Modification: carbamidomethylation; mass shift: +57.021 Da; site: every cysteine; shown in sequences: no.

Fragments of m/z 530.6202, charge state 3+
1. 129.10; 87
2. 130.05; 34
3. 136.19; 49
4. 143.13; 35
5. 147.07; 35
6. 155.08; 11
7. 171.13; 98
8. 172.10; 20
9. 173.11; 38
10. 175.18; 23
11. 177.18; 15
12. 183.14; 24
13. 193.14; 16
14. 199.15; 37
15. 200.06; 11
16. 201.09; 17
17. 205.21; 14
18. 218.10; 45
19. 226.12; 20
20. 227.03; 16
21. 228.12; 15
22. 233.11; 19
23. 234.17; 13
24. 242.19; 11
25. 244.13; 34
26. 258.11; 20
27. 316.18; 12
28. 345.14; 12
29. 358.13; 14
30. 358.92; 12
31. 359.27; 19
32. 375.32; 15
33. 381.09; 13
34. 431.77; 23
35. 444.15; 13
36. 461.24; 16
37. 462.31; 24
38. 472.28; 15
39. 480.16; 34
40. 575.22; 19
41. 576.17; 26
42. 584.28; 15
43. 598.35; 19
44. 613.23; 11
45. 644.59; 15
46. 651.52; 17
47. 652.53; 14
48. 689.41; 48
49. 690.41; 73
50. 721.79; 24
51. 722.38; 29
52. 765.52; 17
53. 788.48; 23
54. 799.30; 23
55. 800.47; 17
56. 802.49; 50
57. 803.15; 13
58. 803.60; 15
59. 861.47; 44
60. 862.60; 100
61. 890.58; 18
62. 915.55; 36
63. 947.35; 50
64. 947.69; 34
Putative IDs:
* FGLNDKLLLDNEAK [almost certain]
Theoretical neutral mass: 1588.8461 Da
Precursor error: -4.6 ppm
Intensity explained: 26%
Precursor neutral mass: 1588.839 Da
Order taken from the database: F1-G2, L3-K6, N11-E12
Identified fragments:
1. 129.10; 87 = y1-H2O
2. 130.05; 34 = ?
3. 136.19; 49 = ?
4. 143.13; 35 = ?
5. 147.07; 35 = y1
6. 155.08; 11 = ?
7. 171.13; 98 = ?
8. 172.10; 20 = ?
9. 173.11; 38 = ?
10. 175.18; 23 = ?
11. 177.18; 15 = a2
12. 183.14; 24 = ?
13. 193.14; 16 = ?
14. 199.15; 37 = ?
15. 200.06; 11 = ?
16. 201.09; 17 = y2-NH3
17. 205.21; 14 = b2
18. 218.10; 45 = y2
19. 226.12; 20 = ?
20. 227.03; 16 = ?
21. 228.12; 15 = ?
22. 233.11; 19 = ?
23. 234.17; 13 = ?
24. 242.19; 11 = ?
25. 244.13; 34 = ?
26. 258.11; 20 = ?
27. 316.18; 12 = ?
28. 345.14; 12 = y6^2
29. 358.13; 14 = ?
30. 358.92; 12 = ?
31. 359.27; 19 = ?
32. 375.32; 15 = ?
33. 381.09; 13 = ?
34. 431.77; 23 = ?
35. 444.15; 13 = ?
36. 461.24; 16 = y4
37. 462.31; 24 = ?
38. 472.28; 15 = ?
39. 480.16; 34 = ?
40. 575.22; 19 = ?
41. 576.17; 26 = y5
42. 584.28; 15 = ?
43. 598.35; 19 = ?
44. 613.23; 11 = ?
45. 644.59; 15 = ?
46. 651.52; 17 = ?
47. 652.53; 14 = ?
48. 689.41; 48 = y6
49. 690.41; 73 = ?
50. 721.79; 24 = ?
51. 722.38; 29 = b13^2 or y13^2
52. 765.52; 17 = ?
53. 788.48; 23 = b7
54. 799.30; 23 = ?
55. 800.47; 17 = ?
56. 802.49; 50 = y7
57. 803.15; 13 = ?
58. 803.60; 15 = ?
59. 861.47; 44 = ?
60. 862.60; 100 = ?
61. 890.58; 18 = ?
62. 915.55; 36 = y8
63. 947.35; 50 = ?
64. 947.69; 34 = ?

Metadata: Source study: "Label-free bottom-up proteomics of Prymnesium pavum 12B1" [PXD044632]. Organism: Prymnesium parvum. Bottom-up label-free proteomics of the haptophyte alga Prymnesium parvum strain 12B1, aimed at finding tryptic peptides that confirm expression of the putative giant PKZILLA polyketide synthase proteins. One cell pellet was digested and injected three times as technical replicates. The sample: strain: 12B1; material: lyophilized cell pellet; extract: tryptic peptides (urea/SDS lysate). Proteins were subjected to digestion with trypsin. For these measurements the instrument was Orbitrap Fusion and fragmentation was done by HCD. MS2 resolution: low (0.5 m/z tolerance).